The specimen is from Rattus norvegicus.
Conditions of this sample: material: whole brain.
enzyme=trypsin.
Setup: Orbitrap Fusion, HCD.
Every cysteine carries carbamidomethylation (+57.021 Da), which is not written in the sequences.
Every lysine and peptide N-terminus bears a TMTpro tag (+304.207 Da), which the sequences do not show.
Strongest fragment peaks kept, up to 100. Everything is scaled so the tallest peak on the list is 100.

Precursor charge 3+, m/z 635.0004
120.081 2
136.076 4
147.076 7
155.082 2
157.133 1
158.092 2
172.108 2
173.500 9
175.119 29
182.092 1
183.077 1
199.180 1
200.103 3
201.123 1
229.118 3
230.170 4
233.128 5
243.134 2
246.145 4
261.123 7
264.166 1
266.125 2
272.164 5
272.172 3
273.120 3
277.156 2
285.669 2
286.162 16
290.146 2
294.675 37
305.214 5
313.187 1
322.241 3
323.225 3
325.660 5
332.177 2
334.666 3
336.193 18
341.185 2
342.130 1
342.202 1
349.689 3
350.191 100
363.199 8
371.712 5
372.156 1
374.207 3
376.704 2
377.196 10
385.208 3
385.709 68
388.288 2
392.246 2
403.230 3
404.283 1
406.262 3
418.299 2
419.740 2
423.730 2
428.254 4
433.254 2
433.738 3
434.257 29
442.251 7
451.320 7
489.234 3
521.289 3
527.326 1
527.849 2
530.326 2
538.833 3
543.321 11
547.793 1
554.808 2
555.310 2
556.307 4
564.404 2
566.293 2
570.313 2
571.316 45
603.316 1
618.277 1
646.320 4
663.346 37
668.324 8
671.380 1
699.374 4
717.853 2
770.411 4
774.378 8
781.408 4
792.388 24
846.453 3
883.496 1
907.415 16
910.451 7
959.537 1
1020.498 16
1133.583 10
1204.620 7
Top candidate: EHQALLDEPYLDR
Confidence: secure, 99%
Close rivals: -
Elemental formula: C78[13C]7H132N20[15N]2O27 | Monoisotopic mass: 1901.9808 Da | Precursor error: -0.7 ppm | Explained intensity: 72% | Cleavages seen: 12 of 12 | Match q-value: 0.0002 | Species: Rattus norvegicus | Precursor neutral mass: 1901.979 Da | Order not shown by the fragments: none
Interpreted peaks: {"136.076": "imm Y", "158.092": "y1-NH3", "172.108": "int QA-CO", "175.119": "y1", "200.103": "int QA", "201.123": "int LD-CO", "229.118": "int LD", "233.128": "int PY-CO", "261.123": "int PY", "266.125": "int HQ", "273.120": "y2-NH3", "277.156": "b2-H2O 2+", "286.162": "b2 2+", "290.146": "y2", "305.214": "cleaved tag", "313.187": "int QAL", "332.177": "y5 2+", "341.185": "b3-H2O 2+", "342.130": "int DEP", "342.202": "int LLD", "350.191": "b3 2+", "374.207": "int PYL", "376.704": "b4-H2O 2+", "377.196": "b4-NH3 2+", "385.709": "b4 2+", "403.230": "y3", "406.262": "a1", "433.738": "b5-NH3 2+", "434.257": "b1", "442.251": "b5 2+", "489.234": "int PYLD", "543.321": "a2", "547.793": "b7-NH3 2+", "556.307": "b7 2+", "566.293": "y4", "571.316": "b2", "646.320": "y5-NH3", "663.346": "y5", "671.380": "a3", "699.374": "b3", "770.411": "b4", "774.378": "y6-H2O", "792.388": "y6", "883.496": "b5", "907.415": "y7", "1020.498": "y8", "1133.583": "y9", "1204.620": "y10"}